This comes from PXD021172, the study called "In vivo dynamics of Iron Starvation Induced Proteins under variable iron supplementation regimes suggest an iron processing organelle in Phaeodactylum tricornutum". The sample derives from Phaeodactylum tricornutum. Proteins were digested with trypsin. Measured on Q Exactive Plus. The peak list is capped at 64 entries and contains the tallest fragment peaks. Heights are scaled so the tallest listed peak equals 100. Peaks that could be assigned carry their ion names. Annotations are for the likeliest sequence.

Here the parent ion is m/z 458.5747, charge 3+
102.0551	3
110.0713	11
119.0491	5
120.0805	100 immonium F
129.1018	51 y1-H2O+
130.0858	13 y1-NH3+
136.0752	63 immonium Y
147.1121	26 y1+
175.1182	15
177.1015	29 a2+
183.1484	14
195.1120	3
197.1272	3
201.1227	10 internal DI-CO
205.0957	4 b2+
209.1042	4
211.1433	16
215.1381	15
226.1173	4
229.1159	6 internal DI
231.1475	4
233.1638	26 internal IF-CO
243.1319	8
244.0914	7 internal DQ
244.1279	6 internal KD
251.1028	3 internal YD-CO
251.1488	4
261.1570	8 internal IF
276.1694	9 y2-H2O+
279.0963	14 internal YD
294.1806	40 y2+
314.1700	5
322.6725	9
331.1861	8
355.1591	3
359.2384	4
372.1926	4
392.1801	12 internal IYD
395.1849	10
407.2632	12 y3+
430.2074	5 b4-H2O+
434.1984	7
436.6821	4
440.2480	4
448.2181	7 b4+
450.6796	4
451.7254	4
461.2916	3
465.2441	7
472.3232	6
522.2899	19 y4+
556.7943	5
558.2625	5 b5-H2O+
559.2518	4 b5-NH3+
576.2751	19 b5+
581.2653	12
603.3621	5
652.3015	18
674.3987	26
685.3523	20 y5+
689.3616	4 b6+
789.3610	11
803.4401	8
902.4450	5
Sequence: GFKDQIYDIFK (0.99)
Mods: none | Chemical formula: C66H96N14O18 | Monoisotopic mass: 1372.7027 Da | Precursor mass error: -0.3 ppm | Matched intensity: 65% | Bond coverage: 8 of 10 | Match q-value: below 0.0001 | Measured neutral mass: 1372.702 Da | Residues whose order the peaks leave open: G1-F2, K3-D4